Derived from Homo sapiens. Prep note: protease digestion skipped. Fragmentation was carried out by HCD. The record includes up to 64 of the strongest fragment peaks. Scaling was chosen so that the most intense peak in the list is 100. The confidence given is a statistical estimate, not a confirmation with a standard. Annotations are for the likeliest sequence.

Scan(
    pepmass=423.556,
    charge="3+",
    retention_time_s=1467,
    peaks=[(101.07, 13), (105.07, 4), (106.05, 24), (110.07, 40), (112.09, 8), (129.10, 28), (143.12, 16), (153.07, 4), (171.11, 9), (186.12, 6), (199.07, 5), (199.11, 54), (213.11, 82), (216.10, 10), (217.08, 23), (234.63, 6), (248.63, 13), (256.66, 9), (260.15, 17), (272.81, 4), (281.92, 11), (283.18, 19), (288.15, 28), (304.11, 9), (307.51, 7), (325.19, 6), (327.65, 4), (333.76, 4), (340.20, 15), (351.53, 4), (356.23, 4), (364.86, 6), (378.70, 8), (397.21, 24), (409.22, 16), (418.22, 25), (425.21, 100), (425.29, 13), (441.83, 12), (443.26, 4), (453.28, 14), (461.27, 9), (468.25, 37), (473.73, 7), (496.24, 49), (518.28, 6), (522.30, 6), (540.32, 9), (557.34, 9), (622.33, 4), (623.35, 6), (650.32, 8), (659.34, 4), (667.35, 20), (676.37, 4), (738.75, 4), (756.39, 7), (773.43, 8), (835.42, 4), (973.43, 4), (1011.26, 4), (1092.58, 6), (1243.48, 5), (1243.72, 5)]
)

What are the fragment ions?
mz,ion
425.21,b3
213.11,b3(2+)
496.24,b4
110.07,imm H
468.25,a4
288.15,b2
418.22,b8(2+)
106.05,y1
397.21,a3
217.08,y2-17
283.18,internal-PGK
260.15,a2
409.22,b8-18(2+)
143.12,internal-GL-28
340.20,internal-PGKG
453.28,internal-PGKGL
101.07,imm Q
248.63,b4(2+)
216.10,y2-18
304.11,y3-17
540.32,internal-PGKGLS
171.11,internal-GL
650.32,b6
112.09,imm R-17
773.43,y8
378.70,y8-17(2+)
756.39,y8-17
518.28,b10(2+)
186.12,internal-GK
356.23,internal-GKGL
659.34,y7-17
676.37,y7

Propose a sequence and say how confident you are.
RMHAPGKGLSQS (very high)

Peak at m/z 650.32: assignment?
Identity of m/z 650.32: b6 - the first 6 residues (RMHAPG), charge 1+.